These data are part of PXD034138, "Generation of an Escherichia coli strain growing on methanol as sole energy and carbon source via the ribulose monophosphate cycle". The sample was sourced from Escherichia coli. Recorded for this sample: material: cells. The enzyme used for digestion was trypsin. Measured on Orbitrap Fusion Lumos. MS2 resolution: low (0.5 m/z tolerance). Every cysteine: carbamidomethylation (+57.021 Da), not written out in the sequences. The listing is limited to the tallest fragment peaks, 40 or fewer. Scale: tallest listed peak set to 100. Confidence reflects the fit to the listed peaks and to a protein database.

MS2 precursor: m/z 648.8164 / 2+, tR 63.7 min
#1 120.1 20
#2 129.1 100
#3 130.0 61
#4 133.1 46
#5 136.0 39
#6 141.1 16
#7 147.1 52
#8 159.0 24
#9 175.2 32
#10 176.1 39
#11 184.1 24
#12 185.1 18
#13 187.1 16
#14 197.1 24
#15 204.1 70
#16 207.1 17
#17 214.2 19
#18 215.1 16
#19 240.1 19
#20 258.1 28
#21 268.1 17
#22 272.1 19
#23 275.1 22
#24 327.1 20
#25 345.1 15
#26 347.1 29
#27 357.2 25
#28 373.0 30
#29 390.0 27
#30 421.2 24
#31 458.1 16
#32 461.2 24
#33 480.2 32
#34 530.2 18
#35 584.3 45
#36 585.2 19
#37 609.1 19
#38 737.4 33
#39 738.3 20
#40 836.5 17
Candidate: (carb)-CADAVKEYGIK
Reliability: 0.85
Modified residues: carbamylation on the N-terminus
Monoisotopic mass: 1295.6180 Da
Mass error: +0.2 ppm
Share of listed intensity explained: 43%
Bond coverage: 8 of 10
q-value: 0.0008
Protein: Small ribosomal subunit protein uS11 (rpsK, P0A7S1)
Location: 70-80
Taxon: Escherichia coli
Stretches of unproven order: Y8-I10
Peak assignments: 147.1 [y1] | 480.2 [y4] | 609.1 [y5] | 737.4 [y6] | 836.5 [y7] | 204.1 [b1] | 275.1 [b2] | 390.0 [b3] | 461.2 [b4] | 129.1 [y1-H2O] | 176.1 [a1] | 136.0 [immonium Y] | 738.3 [y6+i]